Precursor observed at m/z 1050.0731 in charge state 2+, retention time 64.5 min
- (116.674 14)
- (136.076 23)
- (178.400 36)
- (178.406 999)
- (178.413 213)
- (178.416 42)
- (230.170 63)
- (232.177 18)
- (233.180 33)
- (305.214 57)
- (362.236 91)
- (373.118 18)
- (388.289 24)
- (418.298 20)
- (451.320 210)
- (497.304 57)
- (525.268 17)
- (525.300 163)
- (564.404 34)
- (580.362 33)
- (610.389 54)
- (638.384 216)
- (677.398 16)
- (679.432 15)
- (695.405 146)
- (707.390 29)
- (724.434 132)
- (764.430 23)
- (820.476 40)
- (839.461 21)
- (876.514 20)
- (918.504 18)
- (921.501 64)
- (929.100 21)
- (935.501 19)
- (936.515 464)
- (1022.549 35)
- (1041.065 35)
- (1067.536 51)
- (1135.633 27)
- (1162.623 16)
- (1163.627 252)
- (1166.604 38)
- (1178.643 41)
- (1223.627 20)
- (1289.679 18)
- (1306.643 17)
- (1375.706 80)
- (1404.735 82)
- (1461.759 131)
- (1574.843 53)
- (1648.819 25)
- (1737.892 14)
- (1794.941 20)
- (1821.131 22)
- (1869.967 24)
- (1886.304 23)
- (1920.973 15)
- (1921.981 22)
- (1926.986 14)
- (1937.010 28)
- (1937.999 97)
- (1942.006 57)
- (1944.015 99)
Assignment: [TMTpro]-GYLGPEQ[Deamidated]LPDC[Carbamidomethyl]LK[TMTpro] [0.95]
Error: +2.4 ppm | Backbone bonds with an ion: 10 of 12 | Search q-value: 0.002 | Taxon: Homo sapiens | Measured neutral mass: 2098.132 Da | Order taken from the database: P5-E6, Q7-L8
Identified fragments:
  936.515 y5
  1163.627 b8
  638.384 b3
  451.320 y1
  525.300 b2
  695.405 b4
  724.434 y3
  1461.759 y10
  362.236 b1
  1404.735 y9
  1375.706 b10
  921.501 b6
  497.304 a2
  305.214 intact tag
  610.389 a3
  1574.843 y11
  1178.643 y7
  1041.065 parent-H2O²⁺
  564.404 y2
  1135.633 a8
  1648.819 b12
  136.076 Imm-Y
  839.461 y4
  918.504 y5-H2O
  373.118 internal-PDC[Carbamidomethyl]
  1289.679 y8-H2O
  677.398 b4-H2O
  1737.892 y12

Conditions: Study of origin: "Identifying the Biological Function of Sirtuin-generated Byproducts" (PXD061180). Sample: Homo sapiens. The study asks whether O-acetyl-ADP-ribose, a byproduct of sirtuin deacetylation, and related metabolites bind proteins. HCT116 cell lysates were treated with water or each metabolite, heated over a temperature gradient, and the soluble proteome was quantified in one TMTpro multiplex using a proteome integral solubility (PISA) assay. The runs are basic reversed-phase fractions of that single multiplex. Experimental condition: strain: HCT116; material: cell lysate; extract: soluble fraction after 48-58 °C heat gradient; multiplexed treatments: water control, O-acetyl-ADP-ribose, ADP-ribose, nicotinamide, NAD, AMP (1 mM each). The protein sample was treated with trypsin for digestion. Note that the data were acquired on Orbitrap Fusion Lumos with HCD fragmentation.